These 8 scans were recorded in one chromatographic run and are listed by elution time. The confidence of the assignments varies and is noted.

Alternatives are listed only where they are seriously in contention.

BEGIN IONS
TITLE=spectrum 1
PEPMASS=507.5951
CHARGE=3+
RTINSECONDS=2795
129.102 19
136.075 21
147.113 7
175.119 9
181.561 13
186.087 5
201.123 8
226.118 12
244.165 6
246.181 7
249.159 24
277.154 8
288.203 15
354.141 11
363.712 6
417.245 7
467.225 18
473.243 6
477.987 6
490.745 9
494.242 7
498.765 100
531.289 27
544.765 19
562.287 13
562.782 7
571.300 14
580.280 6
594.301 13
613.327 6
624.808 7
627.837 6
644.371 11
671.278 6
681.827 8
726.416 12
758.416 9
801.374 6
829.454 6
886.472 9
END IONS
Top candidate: KD[+57.0215]AQILYNAGENK
Probability: 20%
Close rivals: K[+57.0215]DAQILYNAGENK (10%)
These differ only in where the modification sits.
Measured neutral mass: 1519.763 Da
Fragment matches, taking the likeliest candidate:
y1-H2O	129.102
imm Y	136.075
y1	147.113
b6(2+)	363.712
b5	613.327
b6	726.416

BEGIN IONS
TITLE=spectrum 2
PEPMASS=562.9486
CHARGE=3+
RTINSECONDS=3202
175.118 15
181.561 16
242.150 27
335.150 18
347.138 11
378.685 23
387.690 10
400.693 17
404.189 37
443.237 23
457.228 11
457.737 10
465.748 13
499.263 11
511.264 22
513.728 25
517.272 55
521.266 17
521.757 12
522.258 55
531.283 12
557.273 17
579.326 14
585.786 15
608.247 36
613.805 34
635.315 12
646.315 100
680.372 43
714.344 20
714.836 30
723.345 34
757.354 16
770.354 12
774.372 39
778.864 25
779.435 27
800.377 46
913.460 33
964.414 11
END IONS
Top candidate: LQEK[+57.0215]EDLQELNDR
Probability: 30%
Close rivals: LQEKE[+57.0215]DLQELNDR (15%); LQE[+57.0215]KEDLQELNDR (15%); LQEKED[+57.0215]LQELNDR (10%)
These differ only in where the modification sits.
Measured neutral mass: 1685.824 Da
Fragment matches, taking the likeliest candidate:
y1	175.118
b2	242.150
y6-H2O(2+)	378.685
y6(2+)	387.690
b6(2+)	400.693
y3	404.189
y4-H2O	499.263
y4	517.272
b8(2+)	521.266
p-NH3(3+)	557.273
b9(2+)	585.786
y5	646.315
y11-H2O(2+)	714.344
y11-NH3(2+)	714.836
y11(2+)	723.345
y6	774.372
y12-NH3(2+)	778.864
b6	800.377
b7	913.460

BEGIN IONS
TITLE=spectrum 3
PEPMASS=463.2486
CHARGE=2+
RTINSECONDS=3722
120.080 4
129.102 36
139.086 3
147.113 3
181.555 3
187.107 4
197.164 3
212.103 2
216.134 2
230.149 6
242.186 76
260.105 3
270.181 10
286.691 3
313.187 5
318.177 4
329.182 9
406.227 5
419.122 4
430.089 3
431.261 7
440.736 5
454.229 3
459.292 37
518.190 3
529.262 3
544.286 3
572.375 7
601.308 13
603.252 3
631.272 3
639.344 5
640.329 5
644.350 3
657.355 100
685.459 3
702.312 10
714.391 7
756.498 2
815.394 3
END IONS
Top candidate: [+57.0215]-GPLGPNWK
Probability: 40%
Measured neutral mass: 924.483 Da
Fragment matches:
y1-H2O	129.102
y1	147.113
b2	212.103
y7(2+)	406.227
y4	544.286
y5	601.308
y6	714.391

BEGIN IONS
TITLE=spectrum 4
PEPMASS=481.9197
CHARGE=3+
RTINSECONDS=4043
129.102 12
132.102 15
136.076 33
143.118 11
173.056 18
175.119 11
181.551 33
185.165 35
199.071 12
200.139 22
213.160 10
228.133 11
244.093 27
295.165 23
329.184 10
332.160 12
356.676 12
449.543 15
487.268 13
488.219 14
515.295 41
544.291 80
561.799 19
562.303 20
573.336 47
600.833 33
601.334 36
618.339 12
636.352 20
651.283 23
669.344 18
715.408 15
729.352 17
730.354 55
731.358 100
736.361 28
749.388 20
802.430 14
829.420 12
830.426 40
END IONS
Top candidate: N[+0.9840]GALGSVESLPDRK
Probability: 85%
Precursor error: +0.5 ppm
Bonds covered: 5 of 13
Protein match: Selenocysteine lyase (Scly, Q9JLI6)
Measured neutral mass: 1442.737 Da
Order not shown by the fragments: N1-G2, G5-E8, S9-L10, P11-K14
Fragment matches:
y1-H2O	129.102
b2	173.056
b3	244.093
int ALGS	329.184
y4	515.295
y10(2+)	544.291
y11(2+)	600.833
y11(2+) M+1	601.334
y12(2+)	636.352
y6	715.408

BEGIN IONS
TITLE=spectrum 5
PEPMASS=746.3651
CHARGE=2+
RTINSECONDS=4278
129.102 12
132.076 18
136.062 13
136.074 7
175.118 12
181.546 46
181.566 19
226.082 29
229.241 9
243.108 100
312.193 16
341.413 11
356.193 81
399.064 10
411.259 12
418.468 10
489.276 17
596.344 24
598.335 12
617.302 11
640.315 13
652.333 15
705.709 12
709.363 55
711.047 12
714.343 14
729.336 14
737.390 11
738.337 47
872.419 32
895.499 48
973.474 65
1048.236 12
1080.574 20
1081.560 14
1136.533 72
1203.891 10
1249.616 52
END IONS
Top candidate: NQLYTYGYGSVAR
Probability: 99%
Precursor error: +0.2 ppm
Bonds covered: 8 of 12
Protein match: Galectin-3-binding protein (Lgals3bp, Q07797)
Measured neutral mass: 1490.716 Da
Peptide ends: one end was not made by the enzyme
Order not shown by the fragments: N1-Q2, G9-A12
Fragment matches:
imm Y	136.074
y1	175.118
b2-NH3	226.082
b2	243.108
b3	356.193
y5	489.276
y6	652.333
y7	709.363
y8	872.419
y9	973.474
y10	1136.533
y11	1249.616

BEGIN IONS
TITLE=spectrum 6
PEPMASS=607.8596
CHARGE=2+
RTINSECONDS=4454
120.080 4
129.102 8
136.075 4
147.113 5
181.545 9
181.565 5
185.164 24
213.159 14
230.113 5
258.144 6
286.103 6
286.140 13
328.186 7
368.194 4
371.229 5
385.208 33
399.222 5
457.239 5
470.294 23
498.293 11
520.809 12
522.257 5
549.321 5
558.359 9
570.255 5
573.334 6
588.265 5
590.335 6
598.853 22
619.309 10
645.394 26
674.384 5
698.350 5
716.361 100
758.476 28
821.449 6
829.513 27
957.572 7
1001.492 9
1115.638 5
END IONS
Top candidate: VGTQALSGAGLLK
Probability: 99%
Precursor error: +1.3 ppm
Bonds covered: 7 of 12
Protein match: Sorting nexin-1 (Snx1, Q9WV80)
Measured neutral mass: 1213.705 Da
Peptide ends: one end was not made by the enzyme
Order not shown by the fragments: G2-T3, G8-L12
Fragment matches:
a2	129.102
y1	147.113
b3	258.144
b4-H2O	368.194
y8-NH3(2+)	371.229
b5	457.239
y11-H2O(2+)	520.809
y12-H2O(2+)	549.321
y6	558.359
p-H2O(2+)	598.853
y7	645.394
y8	758.476
y9	829.513
y10	957.572
y12	1115.638

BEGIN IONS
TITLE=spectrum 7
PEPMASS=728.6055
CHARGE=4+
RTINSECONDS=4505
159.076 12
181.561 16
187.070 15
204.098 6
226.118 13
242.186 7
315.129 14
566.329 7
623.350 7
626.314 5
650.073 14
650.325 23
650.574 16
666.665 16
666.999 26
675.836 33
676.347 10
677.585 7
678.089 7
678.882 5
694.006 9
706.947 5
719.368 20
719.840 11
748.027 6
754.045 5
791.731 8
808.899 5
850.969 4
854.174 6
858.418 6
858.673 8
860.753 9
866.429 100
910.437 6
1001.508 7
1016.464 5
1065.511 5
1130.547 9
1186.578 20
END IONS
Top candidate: DAQPQLEEADDDLDSKLNYK[+57.0215]PPPQK
Probability: 15%
Close rivals: DAQPQLEEADDDLDSK[+57.0215]LNYKPPPQK (15%)
These differ only in where the modification sits.
Measured neutral mass: 2910.393 Da
Fragment matches, taking the likeliest candidate:
a2	159.076
b2	187.070
b3	315.129
y5	566.329
y22(4+)	650.073
y22(4+) M+1	650.325
y22(4+) M+2	650.574
y11(2+)	678.882
y22(3+)	866.429
y18(2+)	1065.511
y20(2+)	1186.578

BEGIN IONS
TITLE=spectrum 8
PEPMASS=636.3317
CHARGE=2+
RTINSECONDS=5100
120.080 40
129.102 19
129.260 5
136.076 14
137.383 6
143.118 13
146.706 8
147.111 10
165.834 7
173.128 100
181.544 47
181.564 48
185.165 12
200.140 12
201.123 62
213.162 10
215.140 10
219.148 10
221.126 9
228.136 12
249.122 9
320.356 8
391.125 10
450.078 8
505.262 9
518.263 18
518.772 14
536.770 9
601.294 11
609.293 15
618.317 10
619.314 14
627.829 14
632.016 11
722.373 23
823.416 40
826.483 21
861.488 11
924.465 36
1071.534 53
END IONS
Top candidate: TVFTTLM[+15.9949]DVTK
Probability: 99%
Precursor error: +0.8 ppm
Bonds covered: 6 of 10
Protein match: Acid ceramidase (Asah1, Q9WV54)
Measured neutral mass: 1270.649 Da
Peptide ends: one end was not made by the enzyme
Order not shown by the fragments: T1-V2, M7-T10
Fragment matches:
imm F	120.080
y1-H2O	129.102
y1	147.111
a2	173.128
b2	201.123
int TL	215.140
int FT-CO	221.126
int FT	249.122
y5	609.293
y6	722.373
y7	823.416
y8	924.465
y9	1071.534

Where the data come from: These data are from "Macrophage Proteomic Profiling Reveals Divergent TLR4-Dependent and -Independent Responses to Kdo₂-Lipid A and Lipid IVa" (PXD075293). The sample under study is from Mus musculus. Immortalized mouse bone-marrow-derived macrophages were stimulated with hexa-acylated Kdo2-lipid A or tetra-acylated lipid IVa extracellularly, by transfection, or by Pam3CSK4 priming followed by transfection (non-canonical inflammasome stimulation), and profiled by label-free proteomics. These runs are a pilot comparing acyloxyacyl hydrolase (AOAH) knockout and wild-type macrophages under double stimulation with Kdo2-lipid A. Recorded for this sample: strain: immortalized bone-marrow-derived macrophages (iBMDM); material: cells; genotype: wild type; treatment: Pam3CSK4 priming then transfected Kdo2-lipid A (double stimulation); time: 6 h priming then 24 h transfection. Digestion was done with trypsin. Fragmentation was carried out by HCD, with LTQ Orbitrap Elite as the instrument.